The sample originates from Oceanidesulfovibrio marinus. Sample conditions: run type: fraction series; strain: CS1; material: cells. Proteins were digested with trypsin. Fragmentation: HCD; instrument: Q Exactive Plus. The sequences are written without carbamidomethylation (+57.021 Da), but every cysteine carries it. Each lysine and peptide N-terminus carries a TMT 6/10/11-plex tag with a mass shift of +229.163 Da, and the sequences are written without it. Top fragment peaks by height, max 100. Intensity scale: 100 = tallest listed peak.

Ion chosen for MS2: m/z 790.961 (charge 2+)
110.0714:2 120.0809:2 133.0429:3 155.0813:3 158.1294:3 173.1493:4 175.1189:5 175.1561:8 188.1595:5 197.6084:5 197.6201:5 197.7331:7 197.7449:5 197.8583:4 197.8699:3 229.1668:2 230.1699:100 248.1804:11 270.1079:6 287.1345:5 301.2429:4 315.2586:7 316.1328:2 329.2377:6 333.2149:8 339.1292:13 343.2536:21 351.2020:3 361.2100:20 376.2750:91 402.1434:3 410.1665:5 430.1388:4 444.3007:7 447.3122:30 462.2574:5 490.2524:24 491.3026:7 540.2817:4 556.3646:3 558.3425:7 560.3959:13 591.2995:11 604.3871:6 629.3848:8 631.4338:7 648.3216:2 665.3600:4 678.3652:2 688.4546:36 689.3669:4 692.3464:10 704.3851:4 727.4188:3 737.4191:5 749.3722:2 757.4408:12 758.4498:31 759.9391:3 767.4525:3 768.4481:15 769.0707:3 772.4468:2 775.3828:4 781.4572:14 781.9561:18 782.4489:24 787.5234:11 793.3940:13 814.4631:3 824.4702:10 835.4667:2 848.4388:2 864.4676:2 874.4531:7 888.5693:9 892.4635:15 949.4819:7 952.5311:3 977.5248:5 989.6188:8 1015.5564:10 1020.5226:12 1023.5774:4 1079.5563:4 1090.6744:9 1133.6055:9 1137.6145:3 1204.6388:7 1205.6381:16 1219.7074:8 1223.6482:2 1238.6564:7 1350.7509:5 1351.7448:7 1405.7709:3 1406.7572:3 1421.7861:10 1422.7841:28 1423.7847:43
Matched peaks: 230.17 (tag ion), 376.28 (y1), 782.45 (p-NH3 2+), 343.25 (b1), 781.96 (p-H2O 2+), 1205.64 (b9), 757.44 (b5), 824.47 (y5), 629.38 (b4), 1238.66 (y9), 315.26 (a1), 491.30 (y2), 444.30 (b2), 558.34 (b3), 604.39 (y3), 977.52 (b7), 287.13 (int TNA), 1023.58 (y7), 952.53 (y6), 767.45 (y4), 814.46 (b6), 1137.61 (y8)
Best match: LTNAQGYLDK - 99%
Modified residues: only the fixed ones | Monoisotopic mass: 1579.8976 Da | Precursor neutral mass: 1579.907 Da | Order not fixed by the main ion series: none
Further peaks fit a co-eluting peptide: METTTVGALAK, charge 2, m/z 790.46; its peaks: 447.31 (y2), 490.25 (b2), 560.40 (y3), 591.30 (b3), 631.43 (y4), 688.45 (y5), 692.35 (b4), 787.52 (y6), 793.39 (b5), 888.57 (y7), 892.46 (b6), 949.48 (b7), 989.62 (y8), 1020.52 (b8), 1090.67 (y9), 1133.61 (b9), 1204.64 (b10), 1219.71 (y10)